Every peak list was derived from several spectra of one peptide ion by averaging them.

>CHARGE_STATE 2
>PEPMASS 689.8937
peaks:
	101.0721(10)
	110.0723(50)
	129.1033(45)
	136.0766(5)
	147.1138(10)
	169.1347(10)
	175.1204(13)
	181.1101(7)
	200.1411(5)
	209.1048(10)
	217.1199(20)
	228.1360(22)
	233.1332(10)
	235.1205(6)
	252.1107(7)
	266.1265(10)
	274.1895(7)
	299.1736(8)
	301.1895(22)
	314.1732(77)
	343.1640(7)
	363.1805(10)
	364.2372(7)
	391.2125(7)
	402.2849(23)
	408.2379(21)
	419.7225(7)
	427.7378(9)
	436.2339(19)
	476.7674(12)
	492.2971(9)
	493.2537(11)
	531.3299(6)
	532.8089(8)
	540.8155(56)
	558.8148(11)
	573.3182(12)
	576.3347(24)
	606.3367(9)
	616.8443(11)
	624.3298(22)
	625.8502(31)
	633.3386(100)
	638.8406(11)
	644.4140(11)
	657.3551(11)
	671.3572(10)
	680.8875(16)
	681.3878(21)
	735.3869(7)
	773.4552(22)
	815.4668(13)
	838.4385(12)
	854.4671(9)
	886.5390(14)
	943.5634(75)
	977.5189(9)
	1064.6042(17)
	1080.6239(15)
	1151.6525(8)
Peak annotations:
* 110.0723 = imm H
* 129.1033 = y1-H2O
* 147.1138 = y1
* 181.1101 = int. AH-CO
* 200.1411 = a2
* 209.1048 = int. AH
* 228.1360 = b2
* 266.1265 = int. AHG
* 299.1736 = b3
* 402.2849 = y3
* 408.2379 = a4
* 436.2339 = b4
* 493.2537 = b5
* 531.3299 = y4
* 540.8155 = y9^2
* 576.3347 = y10^2
* 606.3367 = b6
* 616.8443 = b11^2
* 644.4140 = y5
* 680.8875 = prec-H2O^2
* 681.3878 = prec-NH3^2
* 735.3869 = b7
* 773.4552 = y6
* 886.5390 = y7
* 943.5634 = y8
* 977.5189 = b9
* 1080.6239 = y9
* 1151.6525 = y10
Assignment: LNAHGIELEVRK
Probability correct: 99%
PTMs: none
Chemical formula: C60H103N19O18
Bonds covered: 9 of 11

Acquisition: The biological source of the sample is Escherichia coli. Precursors were fragmented using HCD.